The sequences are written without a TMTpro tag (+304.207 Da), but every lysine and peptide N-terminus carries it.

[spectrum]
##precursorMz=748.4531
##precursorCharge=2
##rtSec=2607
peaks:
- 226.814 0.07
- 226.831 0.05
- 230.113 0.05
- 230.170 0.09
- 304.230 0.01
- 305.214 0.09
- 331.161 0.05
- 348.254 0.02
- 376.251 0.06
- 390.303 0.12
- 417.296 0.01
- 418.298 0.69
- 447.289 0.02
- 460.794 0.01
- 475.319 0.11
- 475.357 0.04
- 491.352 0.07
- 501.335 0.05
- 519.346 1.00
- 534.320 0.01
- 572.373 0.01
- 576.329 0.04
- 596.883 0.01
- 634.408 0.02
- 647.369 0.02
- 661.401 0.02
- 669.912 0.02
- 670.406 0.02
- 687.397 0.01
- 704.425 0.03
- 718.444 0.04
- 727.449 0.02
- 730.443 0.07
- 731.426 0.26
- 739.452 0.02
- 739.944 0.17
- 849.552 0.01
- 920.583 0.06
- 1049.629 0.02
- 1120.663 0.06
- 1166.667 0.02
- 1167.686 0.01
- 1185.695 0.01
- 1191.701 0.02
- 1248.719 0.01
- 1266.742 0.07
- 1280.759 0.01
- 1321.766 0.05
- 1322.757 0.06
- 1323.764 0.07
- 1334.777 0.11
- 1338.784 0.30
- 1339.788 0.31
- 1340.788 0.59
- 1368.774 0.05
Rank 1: AAEALKER
Confidence in the match: highly likely
Chemical formula: C53[13C]14H116N14[15N]4O19
Calculated monoisotopic mass: 1494.9015 Da
Mass error: -6.6 ppm
Bond coverage: 6 of 7
Precursor neutral mass: 1494.892 Da
Order not fixed by the main ion series: L5-K6
Marked peaks: [(849.55, "y4"), (920.58, "y5"), (460.79, "y5 2+"), (1049.63, "y6"), (1120.66, "y7"), (376.25, "b1"), (447.29, "b2"), (576.33, "b3"), (647.37, "b4"), (596.88, "b6 2+"), (661.40, "b7 2+"), (718.44, "y3-H2O"), (348.25, "a1"), (739.45, "p-H2O 2+"), (739.94, "p-NH3 2+"), (305.21, "cleaved tag")]

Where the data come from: enzyme=trypsin. The mass spectrometer was Orbitrap Fusion Lumos.